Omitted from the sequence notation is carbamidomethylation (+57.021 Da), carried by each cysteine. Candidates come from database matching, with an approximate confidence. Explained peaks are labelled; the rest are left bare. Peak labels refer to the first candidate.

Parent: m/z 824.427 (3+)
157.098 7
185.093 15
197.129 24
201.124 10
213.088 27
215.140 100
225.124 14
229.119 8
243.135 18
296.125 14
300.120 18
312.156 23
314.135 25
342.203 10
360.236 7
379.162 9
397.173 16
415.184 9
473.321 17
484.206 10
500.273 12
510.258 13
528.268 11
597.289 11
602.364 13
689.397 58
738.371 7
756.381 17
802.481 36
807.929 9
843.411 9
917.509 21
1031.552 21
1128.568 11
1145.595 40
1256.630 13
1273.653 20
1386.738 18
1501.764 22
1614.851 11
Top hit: not identified
Neutral mass: 2470.259 Da

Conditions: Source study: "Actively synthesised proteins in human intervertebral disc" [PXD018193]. The sample material stems from Homo sapiens. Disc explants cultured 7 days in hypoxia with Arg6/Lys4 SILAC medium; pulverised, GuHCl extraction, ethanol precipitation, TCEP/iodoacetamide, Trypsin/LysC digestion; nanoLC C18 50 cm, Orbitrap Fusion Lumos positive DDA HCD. Conditions of this sample: material: annulus fibrosus; clinical group: adolescent idiopathic scoliosis (young, non-degenerated); treatment: ex vivo explant culture with heavy arginine and lysine in hypoxia (1% oxygen); time: 7 days; medium: arginine- and lysine-free alpha-MEM with 10% dialysed FBS, Arg6 and Lys4. Digested with trypsin. Setup: Orbitrap Fusion Lumos, HCD.